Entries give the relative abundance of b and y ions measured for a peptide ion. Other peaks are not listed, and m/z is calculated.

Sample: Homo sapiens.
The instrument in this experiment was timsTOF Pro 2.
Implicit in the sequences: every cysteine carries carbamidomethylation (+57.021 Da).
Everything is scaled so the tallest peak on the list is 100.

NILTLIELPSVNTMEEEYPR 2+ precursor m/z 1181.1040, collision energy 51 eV
668.43 (100) [b6]
693.32 (93) [y5]
341.22 (88) [b3]
1564.73 (66) [y13]
910.56 (62) [b8]
1307.76 (54) [b12]
797.48 (52) [b7]
1451.65 (52) [y12]
1539.85 (51) [b14]
1693.77 (47) [y14]
442.27 (46) [b4]
1168.49 (43) [y9]
1354.59 (43) [y11]
555.35 (20) [b5]
1267.56 (10) [y10]

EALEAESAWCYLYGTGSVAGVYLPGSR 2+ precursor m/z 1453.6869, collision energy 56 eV
919.50 (100) [y9]
416.23 (71) [y4]
529.31 (65) [y5]
692.37 (56) [y6]
1162.62 (51) [y12]
1320.69 (43) [y14]
848.46 (37) [y8]
987.44 (30) [b9]
643.29 (29) [b6]
1310.54 (29) [b11]
314.17 (28) [b3]
1483.75 (25) [y15]
730.33 (25) [b7]
1423.62 (25) [b12]
791.44 (24) [y7]
514.25 (24) [b5]
801.36 (23) [b8]
1018.57 (21) [y10]
443.21 (21) [b4]
1147.47 (21) [b10]
1596.84 (19) [y16]
1105.60 (17) [y11]
1263.67 (13) [y13]
262.15 (12) [y2]
1586.68 (10) [b13]
1643.70 (3) [b14]

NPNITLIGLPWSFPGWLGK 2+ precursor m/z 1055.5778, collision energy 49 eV
540.28 (100) [b5]
1344.71 (85) [y12]
657.37 (80) [y6]
1174.60 (79) [y10]
823.47 (76) [b8]
326.15 (75) [b3]
1457.79 (72) [y13]
653.36 (65) [b6]
1570.88 (65) [y14]
766.45 (63) [b7]
1453.78 (51) [b13]
1077.55 (46) [y9]
891.47 (44) [y8]
560.32 (40) [y5]
439.23 (39) [b4]
503.30 (37) [y4]
936.55 (28) [b9]
804.44 (19) [y7]

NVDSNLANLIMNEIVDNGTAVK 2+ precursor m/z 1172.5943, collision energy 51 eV
317.22 (100) [y3]
530.22 (75) [b5]
803.43 (73) [y8]
1290.64 (69) [y12]
246.18 (68) [y2]
828.38 (68) [b8]
714.34 (59) [b7]
1054.55 (55) [b10]
941.47 (54) [b9]
1159.60 (51) [y11]
643.30 (46) [b6]
1403.72 (46) [y13]
329.15 (45) [b3]
589.33 (42) [y6]
704.36 (36) [y7]
1640.83 (28) [b15]
1185.59 (22) [b11]
1045.55 (15) [y10]
1541.76 (15) [b14]
418.27 (15) [y4]